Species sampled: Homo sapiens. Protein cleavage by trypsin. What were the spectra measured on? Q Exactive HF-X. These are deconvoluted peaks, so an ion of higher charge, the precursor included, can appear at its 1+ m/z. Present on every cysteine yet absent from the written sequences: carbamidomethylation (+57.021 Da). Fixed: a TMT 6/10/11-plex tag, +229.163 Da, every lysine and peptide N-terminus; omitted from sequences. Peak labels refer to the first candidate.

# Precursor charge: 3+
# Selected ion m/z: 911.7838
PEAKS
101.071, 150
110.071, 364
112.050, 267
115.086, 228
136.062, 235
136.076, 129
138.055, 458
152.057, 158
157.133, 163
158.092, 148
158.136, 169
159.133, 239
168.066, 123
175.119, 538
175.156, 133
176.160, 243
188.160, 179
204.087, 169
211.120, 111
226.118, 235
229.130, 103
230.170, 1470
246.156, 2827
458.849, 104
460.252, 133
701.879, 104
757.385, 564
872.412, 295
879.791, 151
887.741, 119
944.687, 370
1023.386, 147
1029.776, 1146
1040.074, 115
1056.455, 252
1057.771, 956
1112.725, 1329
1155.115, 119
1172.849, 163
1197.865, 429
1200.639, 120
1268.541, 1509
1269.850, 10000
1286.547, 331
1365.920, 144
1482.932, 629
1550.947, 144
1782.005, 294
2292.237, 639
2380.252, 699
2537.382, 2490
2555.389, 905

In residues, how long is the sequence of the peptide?
A total of 17 residues.

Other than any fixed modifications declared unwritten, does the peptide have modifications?
The answer is yes: phosphorylation on S8 and phosphorylation on S12.

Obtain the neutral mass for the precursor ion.
In daltons, 2732.330, from (m/z − 1.00728) × 3.

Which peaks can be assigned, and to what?
mz,ion
175.12,y1+
246.16,y2+
460.25,y4+
944.69,b2+
1057.77,b3+
1269.85,b5+
158.09,y1-NH3+
229.13,y2-NH3+
757.39,y7-H3PO4+
872.41,y8-H3PO4+
1550.95,b8-H3PO4+
1029.78,a3+
230.17,whole tag

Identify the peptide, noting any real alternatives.
#1 KKIPDPDS(+79.97)DDVS(+79.97)EVDAR (prob. 0.99)

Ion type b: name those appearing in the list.
b2, b3 and b5.